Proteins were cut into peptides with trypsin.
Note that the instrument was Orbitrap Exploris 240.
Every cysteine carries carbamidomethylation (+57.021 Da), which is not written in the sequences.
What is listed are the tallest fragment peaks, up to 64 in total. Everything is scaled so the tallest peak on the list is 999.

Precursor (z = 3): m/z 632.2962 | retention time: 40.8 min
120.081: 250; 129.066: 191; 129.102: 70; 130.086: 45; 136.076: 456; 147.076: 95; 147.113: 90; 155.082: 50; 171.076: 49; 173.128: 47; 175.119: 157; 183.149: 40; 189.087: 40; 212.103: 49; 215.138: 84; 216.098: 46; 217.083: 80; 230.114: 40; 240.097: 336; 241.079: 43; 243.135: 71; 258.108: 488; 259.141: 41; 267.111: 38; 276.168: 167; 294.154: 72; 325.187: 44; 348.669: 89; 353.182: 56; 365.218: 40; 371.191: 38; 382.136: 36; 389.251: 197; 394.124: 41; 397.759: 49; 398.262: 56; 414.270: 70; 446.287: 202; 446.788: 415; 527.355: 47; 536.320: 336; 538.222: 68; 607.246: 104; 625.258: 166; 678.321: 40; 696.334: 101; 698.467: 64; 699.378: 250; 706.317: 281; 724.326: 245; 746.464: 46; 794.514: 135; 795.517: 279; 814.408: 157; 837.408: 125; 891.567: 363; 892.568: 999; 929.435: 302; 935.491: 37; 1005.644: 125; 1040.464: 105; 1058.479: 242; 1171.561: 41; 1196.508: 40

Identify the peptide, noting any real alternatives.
{"GVHEDSVLEDDYFLTR": "very high, 99%"}

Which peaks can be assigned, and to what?
175.119 (y1), 276.168 (y2), 389.251 (y3), 536.320 (y4), 699.378 (y5), 814.408 (y6), 929.435 (y7), 1058.479 (y8), 1171.561 (y9), 294.154 (b3), 212.103 (b4^2), 538.222 (b5), 625.258 (b6), 724.326 (b7), 837.408 (b8), 1196.508 (b11), 259.141 (y2-NH3), 1040.464 (y8-H2O), 607.246 (b6-H2O), 706.317 (b7-H2O), 129.102 (a2), 696.334 (a7), 215.138 (int. LT), 243.135 (int. LE), 267.111 (int. HE), 382.136 (int. HED), 394.124 (int. DDY), 120.081 (F immonium), 136.076 (Y immonium)
Another precursor seems to contribute: EQLPPGILGPIK (2+, m/z 631.38): 147.113 (y1), 258.108 (b2), 371.191 (b3), 414.270 (y4), 527.355 (y5), 794.514 (y8), 891.567 (y9)